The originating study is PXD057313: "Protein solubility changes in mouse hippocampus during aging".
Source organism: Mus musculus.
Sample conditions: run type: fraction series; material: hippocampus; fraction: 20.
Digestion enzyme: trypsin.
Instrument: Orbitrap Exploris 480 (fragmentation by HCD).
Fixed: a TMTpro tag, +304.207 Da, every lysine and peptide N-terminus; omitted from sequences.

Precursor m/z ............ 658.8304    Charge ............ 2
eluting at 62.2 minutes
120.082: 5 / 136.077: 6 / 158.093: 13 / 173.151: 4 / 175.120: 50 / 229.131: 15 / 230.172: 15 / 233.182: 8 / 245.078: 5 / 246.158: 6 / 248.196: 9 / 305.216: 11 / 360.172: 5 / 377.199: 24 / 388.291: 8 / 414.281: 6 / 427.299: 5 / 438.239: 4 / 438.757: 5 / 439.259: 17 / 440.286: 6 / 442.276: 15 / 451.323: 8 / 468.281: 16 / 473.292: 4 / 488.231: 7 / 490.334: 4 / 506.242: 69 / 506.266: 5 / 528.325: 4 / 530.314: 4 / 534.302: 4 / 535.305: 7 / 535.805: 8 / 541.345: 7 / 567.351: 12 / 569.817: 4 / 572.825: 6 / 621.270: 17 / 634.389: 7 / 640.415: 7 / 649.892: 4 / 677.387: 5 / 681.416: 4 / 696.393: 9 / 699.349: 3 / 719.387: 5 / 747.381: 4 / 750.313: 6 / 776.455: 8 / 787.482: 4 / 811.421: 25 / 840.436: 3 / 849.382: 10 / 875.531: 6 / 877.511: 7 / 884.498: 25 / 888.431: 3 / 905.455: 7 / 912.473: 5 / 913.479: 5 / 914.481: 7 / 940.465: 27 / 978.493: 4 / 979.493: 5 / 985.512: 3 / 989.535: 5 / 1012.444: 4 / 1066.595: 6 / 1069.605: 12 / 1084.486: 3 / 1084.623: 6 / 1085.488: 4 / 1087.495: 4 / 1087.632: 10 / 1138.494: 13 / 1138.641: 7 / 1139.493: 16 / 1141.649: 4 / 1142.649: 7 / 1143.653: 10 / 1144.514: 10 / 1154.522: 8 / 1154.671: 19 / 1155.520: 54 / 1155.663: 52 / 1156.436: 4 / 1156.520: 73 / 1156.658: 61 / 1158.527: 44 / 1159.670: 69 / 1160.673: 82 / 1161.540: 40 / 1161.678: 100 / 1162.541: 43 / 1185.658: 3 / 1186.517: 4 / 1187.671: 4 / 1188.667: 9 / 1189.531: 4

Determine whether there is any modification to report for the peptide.
No, there is none to report.

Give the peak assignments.
ion	m/z
y1	175.120
y2	246.158
y3	377.199
y4	506.242
y5	621.270
y6	750.313
y7	849.382
b1	468.281
b2	567.351
b3	696.393
b4	811.421
b5	940.465
y1-NH3	158.093
y2-NH3	229.131
y3-NH3	360.172
y4-H2O	488.231
a1	440.286
a5	912.473
immonium Y	136.077
tag ion	305.216
a5 isotope	913.479

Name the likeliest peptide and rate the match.
YVEDEMAR - 0.99

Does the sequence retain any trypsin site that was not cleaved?
Missed sites: 0.

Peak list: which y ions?
y1, y2, y3, y4, y5, y6 and y7.